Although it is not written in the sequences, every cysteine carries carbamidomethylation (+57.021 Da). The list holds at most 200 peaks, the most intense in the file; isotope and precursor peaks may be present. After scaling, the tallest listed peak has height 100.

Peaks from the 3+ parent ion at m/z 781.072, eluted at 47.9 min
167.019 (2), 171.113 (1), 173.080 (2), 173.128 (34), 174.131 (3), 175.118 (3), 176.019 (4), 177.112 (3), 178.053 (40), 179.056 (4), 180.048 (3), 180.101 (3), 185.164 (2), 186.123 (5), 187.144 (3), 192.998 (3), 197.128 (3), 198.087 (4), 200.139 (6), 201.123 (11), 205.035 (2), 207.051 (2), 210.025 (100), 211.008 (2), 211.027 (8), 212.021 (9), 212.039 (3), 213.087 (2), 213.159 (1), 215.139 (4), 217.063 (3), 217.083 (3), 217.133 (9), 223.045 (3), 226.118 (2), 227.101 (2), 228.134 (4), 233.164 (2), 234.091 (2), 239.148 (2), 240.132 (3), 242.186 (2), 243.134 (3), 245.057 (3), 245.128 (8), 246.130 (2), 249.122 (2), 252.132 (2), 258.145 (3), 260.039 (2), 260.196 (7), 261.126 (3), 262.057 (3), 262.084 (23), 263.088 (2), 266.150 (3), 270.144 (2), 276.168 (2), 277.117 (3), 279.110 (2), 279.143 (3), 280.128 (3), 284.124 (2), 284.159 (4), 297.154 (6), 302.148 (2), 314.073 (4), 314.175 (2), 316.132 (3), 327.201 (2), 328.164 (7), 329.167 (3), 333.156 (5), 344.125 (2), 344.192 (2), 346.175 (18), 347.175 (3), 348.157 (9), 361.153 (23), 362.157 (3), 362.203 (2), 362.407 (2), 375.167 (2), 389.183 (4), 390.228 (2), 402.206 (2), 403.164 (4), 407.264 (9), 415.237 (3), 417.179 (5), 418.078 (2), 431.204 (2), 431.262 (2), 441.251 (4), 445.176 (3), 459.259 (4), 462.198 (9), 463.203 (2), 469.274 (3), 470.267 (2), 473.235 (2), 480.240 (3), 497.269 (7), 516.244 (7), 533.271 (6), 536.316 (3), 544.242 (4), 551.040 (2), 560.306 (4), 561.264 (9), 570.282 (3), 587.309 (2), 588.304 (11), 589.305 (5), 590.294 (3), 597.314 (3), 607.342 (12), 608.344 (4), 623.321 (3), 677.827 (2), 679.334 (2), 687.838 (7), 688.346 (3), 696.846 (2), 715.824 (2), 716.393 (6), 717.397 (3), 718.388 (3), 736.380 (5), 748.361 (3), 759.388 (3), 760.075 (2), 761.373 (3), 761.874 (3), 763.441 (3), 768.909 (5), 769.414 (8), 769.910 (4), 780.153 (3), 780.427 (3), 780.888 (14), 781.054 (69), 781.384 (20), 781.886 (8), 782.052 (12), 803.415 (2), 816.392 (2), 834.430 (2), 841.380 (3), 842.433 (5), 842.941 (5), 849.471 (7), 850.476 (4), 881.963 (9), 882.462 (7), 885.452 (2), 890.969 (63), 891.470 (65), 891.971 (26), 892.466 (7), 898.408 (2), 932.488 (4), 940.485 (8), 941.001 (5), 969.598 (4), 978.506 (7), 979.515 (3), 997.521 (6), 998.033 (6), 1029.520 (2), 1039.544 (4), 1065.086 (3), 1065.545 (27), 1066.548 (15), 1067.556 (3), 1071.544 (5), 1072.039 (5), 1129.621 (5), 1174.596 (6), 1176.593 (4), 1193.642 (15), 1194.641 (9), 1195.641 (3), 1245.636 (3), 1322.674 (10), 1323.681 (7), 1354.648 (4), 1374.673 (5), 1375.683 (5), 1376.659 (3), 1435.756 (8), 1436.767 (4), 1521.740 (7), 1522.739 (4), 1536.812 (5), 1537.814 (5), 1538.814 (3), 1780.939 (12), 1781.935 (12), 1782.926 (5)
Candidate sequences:
1. SLM[Oxidation]NVPFTLEKSELEAEFIK - 0.99
Elemental formula: C106H169N23O34S | Monoisotopic mass: 2340.1923 Da | Intensity explained: 48% | Bonds covered: 17 of 19 | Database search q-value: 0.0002 | Measured neutral mass: 2340.194 Da
Annotated peaks:
- 173.128: a2
- 174.131: a2 iso1
- 201.123: b2
- 242.186: y2-H2O
- 260.196: y2
- 284.159: b3-CH4SO
- 328.164: internal PFT-H2O
- 329.167: internal PFT-H2O iso1
- 346.175: internal PFT
- 347.175: internal PFT iso1
- 348.157: b3
- 361.153: internal M[Oxidation]NV
- 362.157: internal M[Oxidation]NV iso1
- 362.203: internal FTL
- 375.167: internal LM[Oxidation]N
- 407.264: y3
- 445.176: b4-NH3
- 459.259: internal PFTL
- 462.198: b4
- 463.203: b4 iso1
- 497.269: b5-CH4SO
- 533.271: y9 2+
- 536.316: y4
- 544.242: b5-NH3
- 561.264: b5
- 588.304: internal PFTLE
- 589.305: internal PFTLE iso1
- 597.314: y10 2+
- 607.342: y5
- 608.344: y5 iso1
- 716.393: internal PFTLEK
- 717.397: internal PFTLEK iso1
- 718.388: y12 2+
- 736.380: y6
- 768.909: y13 2+
- 769.414: y13 2+ iso1
- 769.910: y13 2+ iso2
- 803.415: b14 2+
- 842.433: y14 2+
- 842.941: y14 2+ iso1
- 849.471: y7
- 850.476: y7 iso1
- 881.963: y15-H2O 2+
- 882.462: y15-H2O 2+ iso1
- 890.969: y15 2+
- 891.470: y15 2+ iso1
- 891.971: y15 2+ iso2
- 892.466: y15 2+ iso3
- 940.485: y16 2+
- 978.506: y8
- 979.515: y8 iso1
- 997.521: y17 2+
- 1065.545: y9
- 1066.548: y9 iso1
- 1067.556: y9 iso2
- 1176.593: y10-NH3
- 1193.642: y10
- 1194.641: y10 iso1
- 1195.641: y10 iso2
- 1322.674: y11
- 1323.681: y11 iso1
- 1435.756: y12
- 1436.767: y12 iso1
- 1536.812: y13
- 1537.814: y13 iso1
- 1538.814: y13 iso2
- 1780.939: y15
- 1781.935: y15 iso1
- 1782.926: y15 iso2

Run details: The sample under study is from Arabidopsis thaliana. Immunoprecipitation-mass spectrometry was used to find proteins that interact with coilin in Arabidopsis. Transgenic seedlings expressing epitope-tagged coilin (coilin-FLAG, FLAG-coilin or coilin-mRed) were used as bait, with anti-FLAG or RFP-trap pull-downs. The sample: strain: Col-0; material: seedlings; time: 2 weeks old. The proteins underwent trypsin digestion. Acquired on Q Exactive with HCD.